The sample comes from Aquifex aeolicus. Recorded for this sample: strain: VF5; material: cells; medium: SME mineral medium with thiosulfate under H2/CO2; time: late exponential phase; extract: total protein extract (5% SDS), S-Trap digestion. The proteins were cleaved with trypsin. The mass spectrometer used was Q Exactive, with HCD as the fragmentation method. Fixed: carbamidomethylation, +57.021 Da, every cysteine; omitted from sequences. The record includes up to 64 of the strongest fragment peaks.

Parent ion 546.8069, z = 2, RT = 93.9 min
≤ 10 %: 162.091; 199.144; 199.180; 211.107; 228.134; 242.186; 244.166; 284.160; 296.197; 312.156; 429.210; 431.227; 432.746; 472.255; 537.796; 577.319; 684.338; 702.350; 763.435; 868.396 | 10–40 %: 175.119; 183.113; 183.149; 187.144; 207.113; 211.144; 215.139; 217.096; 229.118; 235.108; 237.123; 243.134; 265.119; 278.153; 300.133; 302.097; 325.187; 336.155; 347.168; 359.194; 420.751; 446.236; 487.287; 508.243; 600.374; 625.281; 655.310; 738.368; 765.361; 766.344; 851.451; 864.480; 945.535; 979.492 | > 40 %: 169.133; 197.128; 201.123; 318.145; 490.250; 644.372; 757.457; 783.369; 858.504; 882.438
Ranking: {"FSTLVVVGDR": "high, 99%"}
Molecular formula: C49H81N13O15 | Explained intensity: 31% | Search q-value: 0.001 | Protein's organism: Aquifex aeolicus | Observed mass: 1091.599 Da
Assigned peaks:
ion	m/z
y6	644.37
b3-H2O	318.15
y7	757.46
y8	858.50
y4	446.24
y3	347.17
y9	945.54
y1	175.12
a2	207.11
y8-H2O^2+	420.75
b2	235.11
b2-H2O	217.10
b3	336.16
precursor-H2O^2+	537.80
b4-H2O	431.23
y4-NH3	429.21